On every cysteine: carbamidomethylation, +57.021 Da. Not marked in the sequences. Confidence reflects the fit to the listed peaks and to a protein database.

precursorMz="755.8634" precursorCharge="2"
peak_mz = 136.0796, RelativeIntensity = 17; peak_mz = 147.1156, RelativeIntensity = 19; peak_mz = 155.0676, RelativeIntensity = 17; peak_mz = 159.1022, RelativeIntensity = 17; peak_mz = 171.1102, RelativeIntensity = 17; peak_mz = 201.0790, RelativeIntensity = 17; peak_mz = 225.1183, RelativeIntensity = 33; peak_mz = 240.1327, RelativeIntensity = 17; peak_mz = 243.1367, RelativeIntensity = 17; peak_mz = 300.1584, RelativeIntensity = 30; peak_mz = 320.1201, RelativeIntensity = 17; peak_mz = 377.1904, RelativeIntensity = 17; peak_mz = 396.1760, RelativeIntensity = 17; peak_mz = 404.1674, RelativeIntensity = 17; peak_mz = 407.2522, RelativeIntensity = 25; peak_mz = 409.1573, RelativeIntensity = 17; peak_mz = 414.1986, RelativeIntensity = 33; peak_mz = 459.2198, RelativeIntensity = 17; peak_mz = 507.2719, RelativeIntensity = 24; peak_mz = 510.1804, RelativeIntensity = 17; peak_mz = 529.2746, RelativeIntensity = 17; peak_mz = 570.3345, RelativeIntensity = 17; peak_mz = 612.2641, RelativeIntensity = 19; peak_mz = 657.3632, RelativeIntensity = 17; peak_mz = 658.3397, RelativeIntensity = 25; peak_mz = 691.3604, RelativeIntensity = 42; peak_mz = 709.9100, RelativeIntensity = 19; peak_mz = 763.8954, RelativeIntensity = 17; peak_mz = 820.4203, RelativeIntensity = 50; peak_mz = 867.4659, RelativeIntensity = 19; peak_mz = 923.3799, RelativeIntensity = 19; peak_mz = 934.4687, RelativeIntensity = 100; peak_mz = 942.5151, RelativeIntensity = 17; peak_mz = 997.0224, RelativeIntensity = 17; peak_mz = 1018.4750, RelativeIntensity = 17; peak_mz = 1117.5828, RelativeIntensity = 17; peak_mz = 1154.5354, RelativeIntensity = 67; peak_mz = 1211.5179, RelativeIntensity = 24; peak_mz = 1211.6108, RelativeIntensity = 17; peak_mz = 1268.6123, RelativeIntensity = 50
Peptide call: [+42.0106]-SLGGGYNYSYIFK (99%)
Mods: acetylation on the N-terminus | Intensity explained: 60% | Bond coverage: 11 of 12 | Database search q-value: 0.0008 | From protein: Ras family protein (X801_08410, A0A1S8WNC8) | Measured neutral mass: 1509.712 Da | Order not fixed by the main ion series: I11-F12
Identified fragments:
  136.0796 imm(Y)
  147.1156 y1
  225.1183 b2-H2O
  243.1367 b2
  300.1584 b3
  396.1760 b5-H2O
  407.2522 y3
  414.1986 b5
  459.2198 y7-NH3++
  570.3345 y4
  657.3632 y5
  691.3604 y12++
  820.4203 y6
  923.3799 b9-H2O
  934.4687 y7
  1154.5354 y9
  1211.6108 y10
  1268.6123 y11

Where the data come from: Taxonomy: Opisthorchis viverrini. The study characterises the proteome of purified 120k extracellular vesicles secreted by adult Opisthorchis viverrini liver flukes. The vesicles were split by sequential extraction into surface peptides released by trypsin shaving, intravesicular cargo proteins and membrane proteins. Cargo and membrane proteins were each run on a gel and cut into five slices. Conditions of this sample: material: 120k extracellular vesicles from adult worm excretory/secretory products; medium: RPMI 1640 with 1% glucose; extract: intravesicular cargo proteins (sonication release); fraction: gel slice 5. For digestion, trypsin was used. Note that the instrument was TripleTOF 6600.